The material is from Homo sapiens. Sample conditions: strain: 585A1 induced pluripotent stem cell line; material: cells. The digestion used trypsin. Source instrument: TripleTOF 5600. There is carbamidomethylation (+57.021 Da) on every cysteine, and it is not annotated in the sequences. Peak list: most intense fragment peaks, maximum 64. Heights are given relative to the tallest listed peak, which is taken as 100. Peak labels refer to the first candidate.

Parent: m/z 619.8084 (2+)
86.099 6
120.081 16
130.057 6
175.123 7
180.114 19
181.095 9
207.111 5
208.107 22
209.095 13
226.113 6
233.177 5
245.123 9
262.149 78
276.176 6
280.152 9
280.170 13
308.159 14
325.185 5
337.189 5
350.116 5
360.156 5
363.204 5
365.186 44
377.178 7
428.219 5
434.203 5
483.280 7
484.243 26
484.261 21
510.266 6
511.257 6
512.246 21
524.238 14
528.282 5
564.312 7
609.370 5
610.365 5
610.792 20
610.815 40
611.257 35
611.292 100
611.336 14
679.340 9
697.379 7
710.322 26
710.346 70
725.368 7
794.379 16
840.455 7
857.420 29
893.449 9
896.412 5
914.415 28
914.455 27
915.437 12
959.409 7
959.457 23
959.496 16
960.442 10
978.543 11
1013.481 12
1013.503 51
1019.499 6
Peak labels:
ion	m/z
y2	262.149
y3	377.178
y4	524.238
y6	710.346
y7	857.420
y9	1013.503
b3	325.185
y2-NH3	245.123
y3-NH3	360.156
y8-H2O	896.412
b2-H2O	208.107
b2-NH3	209.095
b3-NH3	308.159
b4-NH3	365.186
b5-H2O	511.257
b5-NH3	512.246
b7-H2O	697.379
b9-H2O	959.457
b9-NH3	960.442
parent-H2O++	610.815
parent-NH3++	611.292
Imm-F	120.081
Best candidate: QPVGFVSFDSR
P(correct): 99%
Modified residues: none
Molecular formula: C56H83N15O17
Calculated monoisotopic mass: 1237.6091 Da
Error: -5.6 ppm
Protein match: RNA-binding protein with multiple splicing (RBPMS, Q93062)
Residues: 61-71
Protein's organism: Homo sapiens
Observed mass: 1237.602 Da
Residues the ladder does not order: Q1-P2, V6-S7, S10-R11